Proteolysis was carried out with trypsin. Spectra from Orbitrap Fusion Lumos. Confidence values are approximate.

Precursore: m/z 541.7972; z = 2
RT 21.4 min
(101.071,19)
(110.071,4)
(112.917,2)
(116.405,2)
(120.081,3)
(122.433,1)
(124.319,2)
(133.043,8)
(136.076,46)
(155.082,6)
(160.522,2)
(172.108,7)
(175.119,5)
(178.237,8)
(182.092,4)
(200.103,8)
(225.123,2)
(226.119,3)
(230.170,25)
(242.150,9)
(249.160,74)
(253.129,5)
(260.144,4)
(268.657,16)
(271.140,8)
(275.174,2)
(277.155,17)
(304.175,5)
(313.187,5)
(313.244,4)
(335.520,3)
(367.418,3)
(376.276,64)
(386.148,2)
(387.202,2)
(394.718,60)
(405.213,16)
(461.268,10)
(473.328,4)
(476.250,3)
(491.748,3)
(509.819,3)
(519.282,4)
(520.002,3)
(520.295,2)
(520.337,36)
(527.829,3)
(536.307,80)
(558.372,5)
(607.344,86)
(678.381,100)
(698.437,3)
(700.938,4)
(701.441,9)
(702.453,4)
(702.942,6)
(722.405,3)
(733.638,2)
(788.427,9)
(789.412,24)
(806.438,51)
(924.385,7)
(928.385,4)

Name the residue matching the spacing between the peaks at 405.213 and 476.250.
Measured gap 71.037 versus residue mass 71.037: a match to alanine (A).

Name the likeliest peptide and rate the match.
YIQAAC(+57.02)K(+229.16)
Match confidence: 0.98

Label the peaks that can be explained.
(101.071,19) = imm(Q)
(110.071,4) = ?
(112.917,2) = ?
(116.405,2) = ?
(120.081,3) = ?
(122.433,1) = ?
(124.319,2) = ?
(133.043,8) = imm(C(cam))
(136.076,46) = imm(Y)
(155.082,6) = ?
(160.522,2) = ?
(172.108,7) = internal QA-CO
(175.119,5) = ?
(178.237,8) = ?
(182.092,4) = ?
(200.103,8) = internal QA
(225.123,2) = ?
(226.119,3) = ?
(230.170,25) = cleaved tag
(242.150,9) = internal IQ
(249.160,74) = a2
(253.129,5) = ?
(260.144,4) = ?
(268.657,16) = ?
(271.140,8) = internal QAA
(275.174,2) = ?
(277.155,17) = b2
(304.175,5) = ?
(313.187,5) = internal IQA
(313.244,4) = ?
(335.520,3) = ?
(367.418,3) = ?
(376.276,64) = y1
(386.148,2) = ?
(387.202,2) = b3-H2O
(394.718,60) = ?
(405.213,16) = b3
(461.268,10) = ?
(473.328,4) = ?
(476.250,3) = b4
(491.748,3) = ?
(509.819,3) = ?
(519.282,4) = y2-NH3
(520.002,3) = ?
(520.295,2) = ?
(520.337,36) = ?
(527.829,3) = ?
(536.307,80) = y2
(558.372,5) = ?
(607.344,86) = y3
(678.381,100) = y4
(698.437,3) = ?
(700.938,4) = ?
(701.441,9) = ?
(702.453,4) = ?
(702.942,6) = ?
(722.405,3) = ?
(733.638,2) = ?
(788.427,9) = ?
(789.412,24) = y5-NH3
(806.438,51) = y5
(924.385,7) = ?
(928.385,4) = ?

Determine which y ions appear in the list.
y1, y2, y3, y4 and y5.

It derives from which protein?
Clathrin heavy chain (CLTCL1, A0ABI8A1B6), residues 731 to 737 (other genes whose proteins hold it: 1).